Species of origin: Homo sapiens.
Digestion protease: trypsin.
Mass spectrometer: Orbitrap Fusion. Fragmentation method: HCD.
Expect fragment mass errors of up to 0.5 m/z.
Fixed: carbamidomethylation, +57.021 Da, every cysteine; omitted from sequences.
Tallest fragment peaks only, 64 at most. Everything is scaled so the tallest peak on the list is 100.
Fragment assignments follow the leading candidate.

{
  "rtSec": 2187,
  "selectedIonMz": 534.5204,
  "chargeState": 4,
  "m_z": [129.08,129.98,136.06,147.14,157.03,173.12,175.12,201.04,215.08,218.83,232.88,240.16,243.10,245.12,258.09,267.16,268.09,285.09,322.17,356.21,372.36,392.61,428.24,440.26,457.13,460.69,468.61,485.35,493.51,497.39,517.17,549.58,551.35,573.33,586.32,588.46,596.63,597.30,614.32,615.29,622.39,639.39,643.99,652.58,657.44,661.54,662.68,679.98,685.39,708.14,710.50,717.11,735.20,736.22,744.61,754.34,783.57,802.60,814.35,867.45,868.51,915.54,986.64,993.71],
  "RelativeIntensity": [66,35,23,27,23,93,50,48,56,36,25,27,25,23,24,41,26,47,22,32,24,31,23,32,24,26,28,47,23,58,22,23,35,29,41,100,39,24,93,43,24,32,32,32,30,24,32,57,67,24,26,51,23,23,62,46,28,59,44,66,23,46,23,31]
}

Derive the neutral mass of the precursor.
First m/z − 1.00728, then × 4: 2134.052 Da.

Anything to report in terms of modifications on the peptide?
Yes (methylation on K16).

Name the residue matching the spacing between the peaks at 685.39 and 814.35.
Difference 128.96, in line with glutamate (E) (residue mass 129.04).

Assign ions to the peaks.
129.08 -> a1, 157.03 -> y1-18, 175.12 -> y1, 232.88 -> y3(2+), 243.10 -> b4(2+), 267.16 -> b2-18, 285.09 -> b2, 322.17 -> y2, 356.21 -> b3, 485.35 -> b4, 551.35 -> y4, 597.30 -> b5-17 or y10(2+), 614.32 -> b5, 615.29 -> b5 M+1, 661.54 -> y11(2+), 685.39 -> b6, 814.35 -> b7

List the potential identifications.
RQAEEAEEQANTNLSK[Methyl]FR 0.85

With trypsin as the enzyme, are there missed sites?
The chain stayed uncut after R1, which makes 1.